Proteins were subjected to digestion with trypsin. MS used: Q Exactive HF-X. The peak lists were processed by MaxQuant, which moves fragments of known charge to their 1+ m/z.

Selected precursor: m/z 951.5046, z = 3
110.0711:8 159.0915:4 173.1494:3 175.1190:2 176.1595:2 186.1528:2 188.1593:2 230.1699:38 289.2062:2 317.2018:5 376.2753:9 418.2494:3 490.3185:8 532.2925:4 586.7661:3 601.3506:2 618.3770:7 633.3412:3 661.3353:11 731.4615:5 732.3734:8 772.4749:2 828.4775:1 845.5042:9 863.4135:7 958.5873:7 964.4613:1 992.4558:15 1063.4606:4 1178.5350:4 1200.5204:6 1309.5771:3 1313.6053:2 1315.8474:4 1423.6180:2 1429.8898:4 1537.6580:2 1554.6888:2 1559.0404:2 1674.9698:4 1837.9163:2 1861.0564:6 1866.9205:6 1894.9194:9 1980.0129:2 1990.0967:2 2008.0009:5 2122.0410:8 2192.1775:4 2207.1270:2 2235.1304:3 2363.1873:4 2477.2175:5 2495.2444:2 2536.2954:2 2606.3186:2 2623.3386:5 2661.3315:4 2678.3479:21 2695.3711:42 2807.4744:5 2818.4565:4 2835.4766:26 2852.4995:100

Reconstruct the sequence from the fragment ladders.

Given a precursor m/z of 951.5046 and a charge of 3+, the neutral mass equals 2851.492 Da.

y series, reading in from the C-terminus, initial value water plus a proton (19.018):
y1 376.2753: +357.2575 = K(+229.16)
y2 490.3185: +114.0432 = N
y3 618.3770: +128.0585 = Q
y4 731.4615: +113.0845 = L/I
y5 845.5042: +114.0427 = N
y6 958.5873: +113.0831 = L/I
y7 1315.8474: +357.2601 = K(+229.16)
y8 1429.8898: +114.0424 = N
y10 1674.9698: +245.0800 = maybe M + N; order not shown
y11 1861.0564: +186.0866 = W
y12 1990.0967: +129.0403 = E
y14 2192.1775: +202.0808 = maybe A + M, or T + T; order not shown
y ion 2536.2954: +344.1179 = an unassigned stretch
Gap from the last y ion to MH+: 316.20 = S with the terminal +229.16

b ions in order from the N-terminus, measured from a proton (1.007):
b1 317.2018: +316.1945 = S with the terminal +229.16
b2 418.2494: +101.0476 = T
b3 532.2925: +114.0431 = N
b4 661.3353: +129.0428 = E
b5 732.3734: +71.0381 = A
b6 863.4135: +131.0401 = M
b7 992.4558: +129.0423 = E
b8 1178.5350: +186.0792 = W
b9 1309.5771: +131.0421 = M
b10 1423.6180: +114.0409 = N
b11 1537.6580: +114.0400 = N
b12 1894.9194: +357.2614 = K(+229.16)
b13 2008.0009: +113.0815 = L/I
b14 2122.0410: +114.0401 = N
b15 2235.1304: +113.0894 = L/I
b16 2363.1873: +128.0569 = Q
b17 2477.2175: +114.0302 = N
MH+ minus water minus the last b ion: 357.27 = K(+229.16)

Matched peptide: [TMT6plex]-STNEAMEWMNNK[TMT6plex]LNLQNK[TMT6plex]. Calculated mass: 2851.493 Da. The masses do not tell L from I, so that choice is not read from the ladders.

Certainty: 0.99
Peak assignments: imm. W = 159.09; cleaved tag = 230.17; a1 = 289.21; b1 = 317.20; y1 = 376.28; b2 = 418.25; y2 = 490.32; b3 = 532.29; y3-NH3 = 601.35; y3 = 618.38; a4 = 633.34; b4 = 661.34; y4 = 731.46; b5 = 732.37; y9++ = 772.47; y5-NH3 = 828.48; y5 = 845.50; b6 = 863.41; y6 = 958.59; a7 = 964.46; b7 = 992.46; b8 = 1178.54; b9 = 1309.58; y7 = 1315.85; b10 = 1423.62; y8 = 1429.89; b11 = 1537.66; y10 = 1674.97; y11 = 1861.06; a12 = 1866.92; b12 = 1894.92; a13 = 1980.01; y12 = 1990.10; b13 = 2008.00; b14 = 2122.04; y14 = 2192.18; a15 = 2207.13; b15 = 2235.13; b16 = 2363.19; b17 = 2477.22; y17 = 2536.30; prec = 2852.50